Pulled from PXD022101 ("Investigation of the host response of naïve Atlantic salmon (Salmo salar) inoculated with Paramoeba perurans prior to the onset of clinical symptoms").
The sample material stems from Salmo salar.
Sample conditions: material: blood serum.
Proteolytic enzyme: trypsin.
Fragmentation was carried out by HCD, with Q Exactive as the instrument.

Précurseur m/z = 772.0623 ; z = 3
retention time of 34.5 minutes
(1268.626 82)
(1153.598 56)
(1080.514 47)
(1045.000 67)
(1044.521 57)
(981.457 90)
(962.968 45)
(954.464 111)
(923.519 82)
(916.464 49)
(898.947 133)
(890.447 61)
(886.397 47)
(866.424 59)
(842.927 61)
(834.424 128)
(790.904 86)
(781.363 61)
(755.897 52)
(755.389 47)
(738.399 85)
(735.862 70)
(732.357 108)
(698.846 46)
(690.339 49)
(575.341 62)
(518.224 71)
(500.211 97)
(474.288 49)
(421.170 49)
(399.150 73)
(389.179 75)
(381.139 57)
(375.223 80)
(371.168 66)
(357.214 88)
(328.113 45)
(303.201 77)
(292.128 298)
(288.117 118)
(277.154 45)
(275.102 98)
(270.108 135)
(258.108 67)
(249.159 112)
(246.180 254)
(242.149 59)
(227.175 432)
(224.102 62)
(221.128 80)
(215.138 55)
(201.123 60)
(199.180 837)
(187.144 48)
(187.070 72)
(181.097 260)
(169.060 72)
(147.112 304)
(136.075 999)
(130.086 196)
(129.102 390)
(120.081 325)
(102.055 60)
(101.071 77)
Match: LLYQESALQDTEGKYTVEVK
Probability correct: 99%
Modified residues: none
Chemical formula: C103H164N24O36
Precursor error: -3.9 ppm
Cleavages seen: 16 of 19
Precursor neutral mass: 2313.165 Da
Residues whose order the peaks leave open: T11-E12, G13-K14
Fragment annotation: imm(Q) = 101.071, imm(E) = 102.055, y1-18 = 129.102, y1-17 = 130.086, imm(Y) = 136.075, y1 = 147.112, internal-EG-18 = 169.060, internal-EG = 187.070, a2 = 199.180, internal-TV = 201.123, b2 = 227.175, internal-LQ = 242.149, y2 = 246.180, internal-LY-28 = 249.159, internal-QE = 258.108, internal-ESA-18 = 270.108, internal-LY = 277.154, internal-ESA = 288.117, internal-YQ = 292.128, y3-18 = 357.214, y3 = 375.223, internal-YQE = 421.170, y4 = 474.288, y5 = 575.341, y12-17^2 = 690.339, y12^2 = 698.846, y6 = 738.399, y13^2 = 755.389, y13^2 13C = 755.897, y14^2 = 790.904, y15^2 = 834.424, y16-17^2 = 890.447, y16^2 = 898.947, y8 = 923.519, y17-17^2 = 954.464, y17^2 = 962.968, y18^2 = 1044.521, y10 = 1153.598, y11 = 1268.626